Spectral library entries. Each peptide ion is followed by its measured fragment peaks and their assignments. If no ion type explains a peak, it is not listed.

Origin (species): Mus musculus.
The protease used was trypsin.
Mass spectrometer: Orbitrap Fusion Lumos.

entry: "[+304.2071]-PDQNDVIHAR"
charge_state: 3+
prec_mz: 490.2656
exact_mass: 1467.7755
m_z: [110.071,175.119,192.111,246.156,248.653,305.214,366.188,383.215,496.299,517.294,595.368,645.353,693.370,710.394,759.395,824.438,857.398,874.421]
RelativeIntensity: [31,38,17,22,12,65,15,58,67,100,33,30,6,34,7,8,8,37]
assignment: ["imm. H","y1","y3(2+)","y2","y4(2+)","cleaved tag","y3-NH3","y3","y4","b2","y5","b3","y6-NH3","y6","b4","y7","b5-NH3","b5"]
Confidence: confident, 99%

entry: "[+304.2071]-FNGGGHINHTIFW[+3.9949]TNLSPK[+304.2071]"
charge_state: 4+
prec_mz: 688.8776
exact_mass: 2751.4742
m_z: [110.071,120.080,216.097,305.214,338.150,451.319,548.372,635.404,737.389,846.453,874.447,987.531,1101.575,1210.638,1238.632,1311.686,1321.670,1339.681,1424.769,1434.753,1452.764,1571.836,1599.835,1789.908,1872.944]
RelativeIntensity: [10,4,4,6,3,34,100,22,7,8,15,7,12,7,13,3,22,19,4,10,15,4,13,6,5]
assignment: ["imm. H","imm. F","int TN","cleaved tag","int FW[+3.9949]","y1","y2","y3","b5","a6","b6","b7","b8","a9","b9","a10","b10-H2O","b10","a11","b11-H2O","b11","a12","b12","b13","b14-H2O"]
Confidence: fairly confident, 85%

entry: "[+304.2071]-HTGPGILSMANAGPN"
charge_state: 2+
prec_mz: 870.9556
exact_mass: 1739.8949
m_z: [155.081,186.087,212.102,213.086,230.113,287.134,305.214,358.172,414.278,442.272,543.320,599.831,600.340,754.415,839.504,867.498,980.582,1049.604,1067.614,1170.660,1180.644,1198.650,1269.690,1355.741,1365.724,1383.732,1454.769,1494.769,1511.784]
RelativeIntensity: [20,7,4,14,100,39,8,7,13,40,24,7,25,63,65,79,47,88,42,7,27,9,23,4,4,23,13,7,5]
assignment: ["int GP","int AN","y2-H2O","y2-NH3","y2","y3","cleaved tag","y4","a1","b1","b2","b9(2+)","b3","b5","a6","b6","b7","b8-H2O","b8","a9","b9-H2O","b9","b10","a11","b11-H2O","b11","b12","b13-NH3","b13"]
Confidence: confident, 99%

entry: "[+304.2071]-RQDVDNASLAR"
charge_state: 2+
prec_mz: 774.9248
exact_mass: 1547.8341
m_z: [175.118,246.155,461.312,586.799,614.324,631.350,704.400,765.918,845.444,901.471,918.494,1088.528]
RelativeIntensity: [86,32,16,14,14,100,45,18,45,14,74,17]
assignment: ["y1","y2","b1","b8-H2O(2+)","y6-NH3","y6","b3","prec-H2O(2+)","y8","b5-NH3","b5","y10"]
Confidence: confident, 99%